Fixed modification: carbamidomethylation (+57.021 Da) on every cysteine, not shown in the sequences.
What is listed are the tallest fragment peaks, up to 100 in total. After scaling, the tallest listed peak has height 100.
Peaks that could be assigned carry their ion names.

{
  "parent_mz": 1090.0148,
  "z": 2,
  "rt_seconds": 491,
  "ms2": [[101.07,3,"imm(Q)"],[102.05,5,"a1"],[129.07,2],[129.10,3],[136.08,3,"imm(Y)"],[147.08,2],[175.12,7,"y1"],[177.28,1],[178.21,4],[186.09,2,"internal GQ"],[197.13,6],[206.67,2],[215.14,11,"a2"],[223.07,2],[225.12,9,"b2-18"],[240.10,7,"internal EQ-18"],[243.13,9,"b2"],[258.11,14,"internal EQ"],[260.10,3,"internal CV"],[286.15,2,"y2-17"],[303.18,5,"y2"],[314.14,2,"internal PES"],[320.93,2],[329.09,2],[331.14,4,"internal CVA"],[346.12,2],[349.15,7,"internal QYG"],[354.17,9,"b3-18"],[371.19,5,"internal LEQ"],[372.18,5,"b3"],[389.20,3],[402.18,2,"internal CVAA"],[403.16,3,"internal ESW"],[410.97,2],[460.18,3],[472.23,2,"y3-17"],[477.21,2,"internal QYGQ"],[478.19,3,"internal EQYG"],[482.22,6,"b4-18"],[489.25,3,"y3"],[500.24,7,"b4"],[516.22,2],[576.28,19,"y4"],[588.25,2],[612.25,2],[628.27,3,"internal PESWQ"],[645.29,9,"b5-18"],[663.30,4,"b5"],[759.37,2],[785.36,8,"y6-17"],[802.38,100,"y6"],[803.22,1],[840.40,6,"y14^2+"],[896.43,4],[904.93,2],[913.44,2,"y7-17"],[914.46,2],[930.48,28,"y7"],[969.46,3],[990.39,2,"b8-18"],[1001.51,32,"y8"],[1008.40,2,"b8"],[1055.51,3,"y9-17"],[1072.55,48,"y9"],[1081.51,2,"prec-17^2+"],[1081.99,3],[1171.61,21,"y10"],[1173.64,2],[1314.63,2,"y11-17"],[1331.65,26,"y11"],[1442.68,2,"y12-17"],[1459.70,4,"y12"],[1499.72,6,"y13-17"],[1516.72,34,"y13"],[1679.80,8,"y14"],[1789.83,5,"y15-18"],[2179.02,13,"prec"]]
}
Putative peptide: ELEQYGQCVAAKPESWQR
ID confidence: 99%
Next best: n/a
Mods: only the fixed ones; Calculated mass: 2178.0164 Da; Precursor error: -0.6 ppm; Bonds covered: 15 of 17; Precursor neutral mass: 2178.015 Da; Order not shown by the fragments: E1-L2, P13-E14

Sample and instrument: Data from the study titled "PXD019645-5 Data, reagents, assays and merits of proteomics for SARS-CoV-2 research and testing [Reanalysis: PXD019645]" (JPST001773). Digestion enzyme: trypsin. Instrument | Orbitrap Fusion Lumos.